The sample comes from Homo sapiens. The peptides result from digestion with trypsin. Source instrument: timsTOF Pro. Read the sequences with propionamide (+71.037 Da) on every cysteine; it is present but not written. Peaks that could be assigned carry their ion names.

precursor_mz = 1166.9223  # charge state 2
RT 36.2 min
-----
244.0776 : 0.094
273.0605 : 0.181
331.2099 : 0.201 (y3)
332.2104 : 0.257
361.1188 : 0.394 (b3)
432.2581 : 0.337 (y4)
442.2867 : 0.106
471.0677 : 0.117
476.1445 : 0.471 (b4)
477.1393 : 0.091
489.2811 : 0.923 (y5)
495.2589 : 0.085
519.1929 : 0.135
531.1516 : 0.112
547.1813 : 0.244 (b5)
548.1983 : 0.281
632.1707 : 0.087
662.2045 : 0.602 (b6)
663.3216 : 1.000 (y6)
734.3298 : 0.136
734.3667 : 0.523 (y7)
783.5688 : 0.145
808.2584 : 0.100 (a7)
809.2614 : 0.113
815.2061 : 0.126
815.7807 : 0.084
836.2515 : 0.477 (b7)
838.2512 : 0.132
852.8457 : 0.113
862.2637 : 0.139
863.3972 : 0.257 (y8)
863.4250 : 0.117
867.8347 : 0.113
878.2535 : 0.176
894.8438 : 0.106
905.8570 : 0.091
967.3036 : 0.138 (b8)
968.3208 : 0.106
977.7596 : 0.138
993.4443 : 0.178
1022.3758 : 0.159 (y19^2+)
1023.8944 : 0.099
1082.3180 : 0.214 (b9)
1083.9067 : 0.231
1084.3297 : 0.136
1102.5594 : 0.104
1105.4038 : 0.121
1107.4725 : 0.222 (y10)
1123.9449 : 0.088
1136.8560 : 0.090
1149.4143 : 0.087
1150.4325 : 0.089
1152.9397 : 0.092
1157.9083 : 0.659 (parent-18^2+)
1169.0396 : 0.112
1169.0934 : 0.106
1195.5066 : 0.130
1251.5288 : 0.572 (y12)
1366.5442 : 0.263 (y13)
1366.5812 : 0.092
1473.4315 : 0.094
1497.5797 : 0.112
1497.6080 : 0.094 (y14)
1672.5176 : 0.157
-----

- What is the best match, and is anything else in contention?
  1) CDADADCMDGSDEEACGTGVR	firm, 99%

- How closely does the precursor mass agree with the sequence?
  theoretical_mz=1166.9247; error=-2.0 ppm.